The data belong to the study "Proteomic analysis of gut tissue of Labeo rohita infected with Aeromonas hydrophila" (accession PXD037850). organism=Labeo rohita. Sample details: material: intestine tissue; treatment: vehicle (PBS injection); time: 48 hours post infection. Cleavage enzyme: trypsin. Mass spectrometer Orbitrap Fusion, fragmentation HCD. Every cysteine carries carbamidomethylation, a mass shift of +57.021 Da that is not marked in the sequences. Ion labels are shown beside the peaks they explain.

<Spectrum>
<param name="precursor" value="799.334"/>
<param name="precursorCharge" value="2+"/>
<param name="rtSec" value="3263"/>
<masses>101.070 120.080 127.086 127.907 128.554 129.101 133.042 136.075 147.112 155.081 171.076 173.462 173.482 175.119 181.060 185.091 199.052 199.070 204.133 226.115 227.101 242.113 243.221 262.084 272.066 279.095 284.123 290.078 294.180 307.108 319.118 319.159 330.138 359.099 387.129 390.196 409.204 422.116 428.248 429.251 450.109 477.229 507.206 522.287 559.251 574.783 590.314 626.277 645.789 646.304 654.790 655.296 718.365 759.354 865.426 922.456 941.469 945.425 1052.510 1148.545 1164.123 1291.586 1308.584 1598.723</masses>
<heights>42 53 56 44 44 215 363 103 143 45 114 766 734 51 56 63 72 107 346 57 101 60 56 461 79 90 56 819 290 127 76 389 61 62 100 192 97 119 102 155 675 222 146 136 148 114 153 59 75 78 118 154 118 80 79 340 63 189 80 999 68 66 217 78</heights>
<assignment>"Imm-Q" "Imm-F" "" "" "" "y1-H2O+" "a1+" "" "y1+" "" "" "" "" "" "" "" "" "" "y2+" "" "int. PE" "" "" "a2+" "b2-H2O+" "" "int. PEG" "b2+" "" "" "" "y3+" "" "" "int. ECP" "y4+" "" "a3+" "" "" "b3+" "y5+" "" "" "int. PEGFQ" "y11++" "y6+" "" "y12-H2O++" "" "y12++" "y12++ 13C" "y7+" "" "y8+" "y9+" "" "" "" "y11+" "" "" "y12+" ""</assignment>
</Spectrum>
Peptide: CECPEGFQLSAN[Deamidated]GK (0.99)
Monoisotopic mass: 1596.6548 Da
Bonds covered: 11 of 13
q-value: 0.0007
Protein: Fibrillin-1 (ROHU_027527, A0A498M6Z5)
Protein's organism: Labeo rohita
Measured neutral mass: 1596.653 Da
Residues whose order the peaks leave open: C1-E2, P4-E5